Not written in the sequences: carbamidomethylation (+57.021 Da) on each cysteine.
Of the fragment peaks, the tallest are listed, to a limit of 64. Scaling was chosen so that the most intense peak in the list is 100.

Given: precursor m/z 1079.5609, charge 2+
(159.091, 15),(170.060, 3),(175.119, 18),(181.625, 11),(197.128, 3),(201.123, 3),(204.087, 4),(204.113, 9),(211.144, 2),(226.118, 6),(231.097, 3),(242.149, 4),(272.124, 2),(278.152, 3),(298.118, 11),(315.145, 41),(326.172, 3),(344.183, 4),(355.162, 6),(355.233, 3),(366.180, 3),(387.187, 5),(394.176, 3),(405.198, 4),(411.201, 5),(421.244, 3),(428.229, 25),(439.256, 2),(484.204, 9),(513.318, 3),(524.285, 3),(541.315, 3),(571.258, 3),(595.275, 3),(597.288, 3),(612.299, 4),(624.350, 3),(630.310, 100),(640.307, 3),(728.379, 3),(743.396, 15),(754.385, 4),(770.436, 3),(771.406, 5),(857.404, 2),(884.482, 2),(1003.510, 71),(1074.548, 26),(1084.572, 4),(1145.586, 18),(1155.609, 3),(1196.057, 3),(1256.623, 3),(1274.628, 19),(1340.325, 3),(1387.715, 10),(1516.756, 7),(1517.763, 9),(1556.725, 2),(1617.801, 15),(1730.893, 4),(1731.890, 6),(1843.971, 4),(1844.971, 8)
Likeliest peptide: WQLLTELEAAPYLPQEEK - 99%
Modifications: none | Formula: C100H152N22O31 | Explained intensity: 84% | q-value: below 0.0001 | Precursor neutral mass: 2157.107 Da | Residues the ladder does not order: W1-Q2, P11-Y12, P14-Q15, E16-K18
Interpreted peaks:
m/z 159.091: Imm-W
m/z 211.144: LP internal
m/z 226.118: PQ internal
m/z 231.097: TE internal
m/z 242.149: QL internal
m/z 272.124: EAA internal
m/z 298.118: b2-NH3
m/z 315.145: b2
m/z 326.172: LTE-H2O internal
m/z 344.183: LTE internal
m/z 355.162: PQE internal
m/z 355.233: QLL internal
m/z 387.187: y3-H2O
m/z 405.198: y3
m/z 411.201: b3-NH3
m/z 428.229: b3
m/z 484.204: PQEE internal
m/z 513.318: a4
m/z 524.285: b4-NH3
m/z 541.315: b4
m/z 612.299: y5-H2O
m/z 624.350: b5-H2O
m/z 630.310: y5
m/z 743.396: y6
m/z 754.385: b6-NH3
m/z 771.406: b6
m/z 884.482: b7
m/z 1003.510: y8
m/z 1074.548: y9
m/z 1084.572: b9
m/z 1145.586: y10
m/z 1155.609: b10
m/z 1256.623: y11-H2O
m/z 1274.628: y11
m/z 1387.715: y12
m/z 1516.756: y13
m/z 1517.763: y13 iso1
m/z 1617.801: y14
m/z 1730.893: y15
m/z 1731.890: y15 iso1
m/z 1843.971: y16
m/z 1844.971: y16 iso1

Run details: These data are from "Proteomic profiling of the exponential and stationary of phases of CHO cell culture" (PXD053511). Origin (species): Cricetulus griseus. Sample conditions: strain: CHO-K1GS (non-antibody producing); material: cell pellet; medium: CD FortiCHO with 4 mM L-glutamine; treatment: cycloheximide before harvest; dose: 100 µg/ml for 5 min; time: 96 h (exponential phase). Digestion of the proteins employed trypsin. Peptides were fragmented with HCD and the spectra were recorded on Orbitrap Eclipse.